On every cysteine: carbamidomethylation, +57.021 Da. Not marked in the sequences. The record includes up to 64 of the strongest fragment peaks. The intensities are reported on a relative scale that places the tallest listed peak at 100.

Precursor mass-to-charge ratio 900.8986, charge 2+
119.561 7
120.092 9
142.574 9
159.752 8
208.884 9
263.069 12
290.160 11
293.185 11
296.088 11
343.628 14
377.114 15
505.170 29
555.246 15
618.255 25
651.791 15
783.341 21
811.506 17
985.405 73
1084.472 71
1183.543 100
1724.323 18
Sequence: M[Oxidation]DNQIVVSDYAQMDR - 99%
PTMs: oxidation on M1 | Chemical formula: C73H117N21O28S2 | Calculated mass: 1799.7818 Da | Precursor error: +0.5 ppm | Matched intensity: 69% | Protein match: T-complex protein 1 subunit delta (CCT4, P50991) | Location: 260-274
Peak assignments: 263.07 -> b2, 377.11 -> b3, 505.17 -> b4, 618.26 -> b5, 783.34 -> y6, 985.41 -> y8, 1084.47 -> y9, 1183.54 -> y10

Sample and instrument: The biological material was derived from Homo sapiens. Fragmentation was carried out by HCD.